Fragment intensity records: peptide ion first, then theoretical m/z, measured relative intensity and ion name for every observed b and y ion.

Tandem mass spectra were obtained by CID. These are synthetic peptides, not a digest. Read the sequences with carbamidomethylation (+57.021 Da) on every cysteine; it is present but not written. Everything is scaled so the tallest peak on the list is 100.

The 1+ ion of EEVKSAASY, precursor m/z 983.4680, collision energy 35
340.15	14	y3
358.16	46	b3
411.19	1	y4
486.26	12	b4
498.22	6	y5
573.29	25	b5
626.31	99	y6
644.33	42	b6
715.36	86	b7
725.38	100	y7
802.39	64	b8
854.43	9	y8

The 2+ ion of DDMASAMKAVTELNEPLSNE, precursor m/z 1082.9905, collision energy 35
349.14	4	y3
362.10	1	b3
433.14	1	b4
462.22	1	y4
520.17	1	b5
559.27	100	y5
561.25	4	b11^2
591.21	4	b6
682.32	1	b13^2
688.31	16	y6
722.25	13	b7
722.37	13	y13^2
739.34	1	b14^2
802.36	27	y7
823.41	1	y15^2
850.34	3	b8
852.38	2	b16^2
902.44	2	y17^2
908.93	7	b17^2
915.44	68	y8
921.38	12	b9
952.44	7	b18^2
967.96	1	y18^2
1009.46	12	b19^2
1020.45	75	b10
1025.48	2	y19^2
1044.48	22	y9
1121.50	19	b11
1145.53	50	y10
1244.60	6	y11
1250.54	62	b12
1315.64	8	y12
1363.62	41	b13
1443.73	6	y13
1477.67	22	b14
1574.77	3	y14
1606.71	82	b15
1645.81	2	y15
1703.76	1	b16
1732.84	1	y16
1803.88	1	y17
1816.85	6	b17
1903.88	2	b18

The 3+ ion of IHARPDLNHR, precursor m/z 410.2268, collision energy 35
126.08	1	b2^2
156.59	1	y2^2
175.12	5	y1
213.61	1	y3^2
239.65	1	b4^2
251.15	27	b2
270.16	1	y4^2
312.18	1	y2
322.19	1	b3
345.69	8	b6^2
376.20	2	y6^2
402.23	1	b7^2
426.22	1	y3
454.25	5	y7^2
459.25	2	b8^2
478.29	1	b4
489.77	100	y8^2
527.78	5	b9^2
539.30	7	y4
558.29	32	y9^2
654.33	1	y5
690.37	1	b6
751.38	2	y6
803.45	1	b7
917.50	1	b8